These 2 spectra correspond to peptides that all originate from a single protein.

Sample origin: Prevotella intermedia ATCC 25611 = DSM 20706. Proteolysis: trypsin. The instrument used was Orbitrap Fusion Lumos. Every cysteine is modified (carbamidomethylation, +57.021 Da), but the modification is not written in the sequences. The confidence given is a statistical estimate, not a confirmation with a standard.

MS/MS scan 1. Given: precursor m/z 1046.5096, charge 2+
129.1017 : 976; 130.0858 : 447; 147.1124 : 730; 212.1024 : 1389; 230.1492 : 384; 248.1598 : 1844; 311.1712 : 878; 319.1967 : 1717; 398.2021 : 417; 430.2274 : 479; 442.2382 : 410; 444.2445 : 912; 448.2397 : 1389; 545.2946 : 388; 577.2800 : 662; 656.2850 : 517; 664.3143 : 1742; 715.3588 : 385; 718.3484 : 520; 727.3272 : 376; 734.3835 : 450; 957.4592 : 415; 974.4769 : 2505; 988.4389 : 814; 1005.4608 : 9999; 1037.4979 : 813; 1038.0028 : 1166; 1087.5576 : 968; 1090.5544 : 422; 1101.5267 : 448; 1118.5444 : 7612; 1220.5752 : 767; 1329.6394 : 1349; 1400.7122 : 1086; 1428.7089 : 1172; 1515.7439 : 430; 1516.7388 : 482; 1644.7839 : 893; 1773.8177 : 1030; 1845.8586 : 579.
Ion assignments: 129.1017 y1-H2O | 130.0858 y1-NH3 | 147.1124 y1 | 212.1024 int. PN | 230.1492 y2-H2O | 248.1598 y2 | 311.1712 int. PNV | 319.1967 y3 | 398.2021 int. PNVS | 430.2274 y4-H2O | 442.2382 b4 | 448.2397 y4 | 577.2800 y5 | 656.2850 int. PNVSEE | 664.3143 y6 | 718.3484 b6 | 974.4769 y9 | 988.4389 b9-NH3 | 1005.4608 b9 | 1037.4979 precursor-H2O²⁺ | 1038.0028 precursor-NH3²⁺ | 1087.5576 y10 | 1090.5544 a10 | 1101.5267 b10-NH3 | 1118.5444 b10 | 1329.6394 b12 | 1400.7122 a13 | 1428.7089 b13 | 1515.7439 b14 | 1516.7388 b14 isotope | 1644.7839 b15 | 1773.8177 b16
Best match: RGVEEFTADIPNVSEEATK
Confidence: confident, 99%

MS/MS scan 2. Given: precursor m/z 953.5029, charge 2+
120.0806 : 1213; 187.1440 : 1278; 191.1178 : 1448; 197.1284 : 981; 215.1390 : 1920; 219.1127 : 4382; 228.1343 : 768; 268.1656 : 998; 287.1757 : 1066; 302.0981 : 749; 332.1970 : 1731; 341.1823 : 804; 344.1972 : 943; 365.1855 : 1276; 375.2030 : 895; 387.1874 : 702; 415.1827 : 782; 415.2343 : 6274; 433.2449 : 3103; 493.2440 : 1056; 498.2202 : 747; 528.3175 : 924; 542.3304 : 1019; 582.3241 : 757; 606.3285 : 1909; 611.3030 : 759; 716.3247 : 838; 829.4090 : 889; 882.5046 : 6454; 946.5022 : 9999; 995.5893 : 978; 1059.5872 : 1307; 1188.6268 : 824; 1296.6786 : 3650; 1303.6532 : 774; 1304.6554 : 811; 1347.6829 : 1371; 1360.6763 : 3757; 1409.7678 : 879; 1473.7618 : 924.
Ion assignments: 120.0806 F immonium | 187.1440 int. IT-CO | 191.1178 a2 | 197.1284 int. IT-H2O | 215.1390 int. IT | 219.1127 b2 | 302.0981 int. GDE | 332.1970 b3 | 341.1823 int. PSGV | 365.1855 y3 | 387.1874 int. TIGD | 415.1827 int. IGDE | 415.2343 b4-H2O | 433.2449 b4 | 493.2440 y4 | 528.3175 b5-H2O | 542.3304 y5-CH4SO | 582.3241 int. PSGVLQ | 606.3285 y5 | 829.4090 b8-H2O | 882.5046 y9-CH4SO | 946.5022 y9 | 995.5893 y10-CH4SO | 1059.5872 y10 | 1188.6268 y11 | 1296.6786 y13-CH4SO | 1303.6532 y12 | 1304.6554 y12 isotope | 1360.6763 y13 | 1409.7678 y14-CH4SO | 1473.7618 y14
Best match: FAITIGDELPSGVLQM(ox)AK
Confidence: confident, 99%

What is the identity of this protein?
DNA-directed RNA polymerase subunit beta (rpoB, A0A2D3LHQ5).

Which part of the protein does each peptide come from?
RGVEEFTADIPNVSEEATK (811-829), FAITIGDELPSGVLQMAK (1017-1034).

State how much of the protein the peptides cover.
37 of its 1269 residues (3%).